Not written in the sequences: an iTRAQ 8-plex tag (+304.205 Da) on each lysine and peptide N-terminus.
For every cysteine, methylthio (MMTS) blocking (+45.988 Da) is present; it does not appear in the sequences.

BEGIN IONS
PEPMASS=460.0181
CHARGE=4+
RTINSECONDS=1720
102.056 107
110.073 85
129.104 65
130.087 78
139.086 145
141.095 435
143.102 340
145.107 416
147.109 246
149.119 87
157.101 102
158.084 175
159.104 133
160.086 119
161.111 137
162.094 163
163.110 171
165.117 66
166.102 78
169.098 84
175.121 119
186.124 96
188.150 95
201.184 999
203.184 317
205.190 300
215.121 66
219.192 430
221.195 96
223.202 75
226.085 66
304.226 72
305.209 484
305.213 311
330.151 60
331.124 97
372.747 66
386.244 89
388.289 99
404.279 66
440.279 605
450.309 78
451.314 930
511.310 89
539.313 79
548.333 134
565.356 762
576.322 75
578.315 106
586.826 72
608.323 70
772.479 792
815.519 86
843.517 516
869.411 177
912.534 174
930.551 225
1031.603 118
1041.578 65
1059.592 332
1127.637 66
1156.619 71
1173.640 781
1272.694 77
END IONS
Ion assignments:
  110.073 immonium H
  175.121 y1
  186.124 y3^2
  815.519 b4
  912.534 b5-18
  930.551 b5
  1031.603 b6
  1127.637 b7-18
  1272.694 y11
Rank 1: IFHIDTNALHVPR 85%
Calculated monoisotopic mass: 1836.0313 Da
Precursor mass error: +6.5 ppm
Matched intensity: 8%
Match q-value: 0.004
Source protein: Actin-like protein 6B (ACTL6B, O94805)
Position in protein: 64-76
Species: Homo sapiens
Neutral mass: 1836.043 Da
Stretches of unproven order: I1-F2, H3-I4, N7-H10, V11-P12

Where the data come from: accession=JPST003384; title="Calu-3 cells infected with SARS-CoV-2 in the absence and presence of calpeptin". Biological source: Homo sapiens. Sample conditions: strain: Calu-3; material: cells. Digestion protease: trypsin. Measurements were performed with TripleTOF 5600 as the instrument.